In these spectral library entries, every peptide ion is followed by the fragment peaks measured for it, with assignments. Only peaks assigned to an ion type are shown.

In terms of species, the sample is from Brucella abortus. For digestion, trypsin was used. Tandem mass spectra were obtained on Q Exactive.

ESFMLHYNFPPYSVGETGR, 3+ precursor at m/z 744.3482
120.081 43 F immonium
136.076 18 Y immonium
175.120 19 y1
233.130 6 internal-PY-CO
261.126 6 internal-PY
333.189 7 y3
346.143 6 b3-H2O
483.242 16 y9^2
519.254 50 y5
531.766 65 y10^2
618.324 20 y6
705.359 53 y7
868.424 31 y8
965.471 100 y9
1004.424 14 b8-H2O
1022.457 24 b8
1062.529 26 y10
1151.505 22 b9-H2O
1169.514 31 b9
Certainty: 99%

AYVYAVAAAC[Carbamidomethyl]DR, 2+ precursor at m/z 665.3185
136.075 53 Y immonium
171.112 3 internal-AV
175.120 37 y1
207.115 76 a2
263.139 13 internal-YV
334.177 52 b3
405.215 20 internal-YAVA
433.150 4 y3-NH3
450.181 11 y3
497.243 4 b4
504.189 3 y4-NH3
521.217 24 y4
568.280 11 b5
592.250 47 y5
663.290 93 y6
762.360 81 y7
833.394 80 y8
996.460 100 y9
1095.527 34 y10
Certainty: 99%

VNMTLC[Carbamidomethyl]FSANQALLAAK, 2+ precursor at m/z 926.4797
129.103 8 y1-H2O
147.113 8 y1
197.092 7 b2-NH3
214.119 100 b2
215.141 7 internal-TL
218.151 21 y2
246.091 8 internal-NM
289.188 31 y3
314.149 7 internal-ANQ
345.160 20 b3
402.271 29 y4
428.196 28 b4-H2O
429.181 7 b4-NH3
446.207 13 b4
515.352 25 y5
541.279 8 b5-H2O
586.395 12 y6
828.489 29 y8
899.524 26 y9
986.565 80 y10
1133.644 59 y11
1293.667 96 y12
1406.746 41 y13
1507.792 26 y14
Certainty: 99%

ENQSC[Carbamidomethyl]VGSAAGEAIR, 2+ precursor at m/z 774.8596
175.120 13 y1
226.084 7 b2-H2O
243.109 7 internal-NQ
354.142 11 b3-H2O
359.242 9 y3
545.304 11 y5
616.345 23 y6
831.433 100 y9
930.493 45 y10
1090.531 31 y11
1177.554 38 y12
Certainty: 99%

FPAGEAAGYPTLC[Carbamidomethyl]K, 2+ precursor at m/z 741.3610
120.081 84 F immonium
129.102 16 y1-H2O
147.113 21 y1
245.128 18 b2
307.142 53 y2
355.162 19 internal-PAGE
618.331 100 y5
667.825 51 y13^2
838.418 22 y7
909.440 19 y8
980.479 26 y9
1166.547 54 y11
1237.606 21 y12
Certainty: 99%